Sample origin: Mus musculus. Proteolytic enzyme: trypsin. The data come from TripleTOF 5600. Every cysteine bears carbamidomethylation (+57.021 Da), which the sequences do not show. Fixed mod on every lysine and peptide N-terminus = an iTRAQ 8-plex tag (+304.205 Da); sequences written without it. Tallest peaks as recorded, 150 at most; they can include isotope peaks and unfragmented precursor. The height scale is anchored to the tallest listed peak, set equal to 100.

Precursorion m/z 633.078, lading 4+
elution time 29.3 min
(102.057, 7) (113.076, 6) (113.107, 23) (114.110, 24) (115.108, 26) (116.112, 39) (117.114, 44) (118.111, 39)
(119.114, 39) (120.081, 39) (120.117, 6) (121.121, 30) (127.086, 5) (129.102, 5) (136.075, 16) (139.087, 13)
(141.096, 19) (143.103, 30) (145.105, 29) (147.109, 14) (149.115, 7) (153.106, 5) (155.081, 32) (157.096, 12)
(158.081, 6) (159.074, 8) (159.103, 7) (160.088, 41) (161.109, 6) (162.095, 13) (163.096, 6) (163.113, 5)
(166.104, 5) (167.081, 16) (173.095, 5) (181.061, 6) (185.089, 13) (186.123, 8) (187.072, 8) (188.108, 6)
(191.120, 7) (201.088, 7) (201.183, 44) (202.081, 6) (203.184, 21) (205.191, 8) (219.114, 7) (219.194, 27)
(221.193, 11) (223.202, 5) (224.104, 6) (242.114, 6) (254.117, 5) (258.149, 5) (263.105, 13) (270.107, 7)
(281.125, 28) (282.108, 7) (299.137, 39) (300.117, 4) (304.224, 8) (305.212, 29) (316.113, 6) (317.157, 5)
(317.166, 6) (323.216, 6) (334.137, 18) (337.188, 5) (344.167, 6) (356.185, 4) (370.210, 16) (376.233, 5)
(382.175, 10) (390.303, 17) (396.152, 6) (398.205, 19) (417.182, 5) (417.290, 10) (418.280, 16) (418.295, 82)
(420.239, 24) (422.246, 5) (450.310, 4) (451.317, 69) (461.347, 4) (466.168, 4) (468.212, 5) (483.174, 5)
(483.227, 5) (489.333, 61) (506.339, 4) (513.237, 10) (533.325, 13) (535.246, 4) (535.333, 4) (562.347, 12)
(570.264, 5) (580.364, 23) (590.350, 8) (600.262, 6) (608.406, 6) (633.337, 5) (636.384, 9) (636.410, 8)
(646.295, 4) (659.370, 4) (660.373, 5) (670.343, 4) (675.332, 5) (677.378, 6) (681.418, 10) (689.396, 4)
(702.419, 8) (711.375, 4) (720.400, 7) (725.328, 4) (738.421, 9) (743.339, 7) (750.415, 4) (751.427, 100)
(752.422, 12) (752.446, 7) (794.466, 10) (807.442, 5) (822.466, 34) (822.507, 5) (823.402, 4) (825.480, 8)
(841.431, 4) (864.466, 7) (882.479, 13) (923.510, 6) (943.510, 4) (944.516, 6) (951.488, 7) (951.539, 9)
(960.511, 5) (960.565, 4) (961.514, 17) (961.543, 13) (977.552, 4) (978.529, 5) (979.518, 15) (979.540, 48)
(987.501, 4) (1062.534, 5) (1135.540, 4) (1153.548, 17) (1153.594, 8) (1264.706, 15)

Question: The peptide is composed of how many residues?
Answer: Its length is 19 residues.

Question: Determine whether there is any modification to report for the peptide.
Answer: No modification to report.

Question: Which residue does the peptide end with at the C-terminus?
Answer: It is lysine (K).

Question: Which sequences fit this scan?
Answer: IAFDAESDPSNVPGSGTEK, probability 99%

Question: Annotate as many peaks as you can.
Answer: 113.107 (reporter) | 114.110 (reporter) | 115.108 (reporter) | 116.112 (reporter) | 117.114 (reporter) | 118.111 (reporter) | 119.114 (reporter) | 120.117 (reporter) | 121.121 (reporter) | 202.081 (int(GSG)) | 224.104 (int(PGS-H2O)) | 242.114 (int(PGS)) | 281.125 (int(PSN-H2O)) | 282.108 (int(SDP-H2O)) | 299.137 (int(PSN)) | 300.117 (int(SDP)) | 305.212 (intact tag) | 316.113 (int(DAE)) | 334.137 (int(AFD)) | 390.303 (a1) | 398.205 (int(PSNV)) | 418.295 (b1) | 451.317 (y1) | 489.333 (b2) | 562.347 (y2-H2O) | 580.364 (y2) | 608.406 (a3) | 636.410 (b3) | 681.418 (y3) | 738.421 (y4) | 751.427 (b4) | 794.466 (a5) | 807.442 (y5-H2O) | 822.466 (b5) | 864.466 (y6-H2O) | 882.479 (y6) | 923.510 (a6) | 951.488 (b6) | 961.514 (y7-H2O) | 979.540 (y7) | 1135.540 (b8-H2O) | 1153.548 (b8)

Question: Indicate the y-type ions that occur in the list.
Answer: y1, y2, y3, y4, y6 and y7.

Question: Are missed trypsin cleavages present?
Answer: None were missed.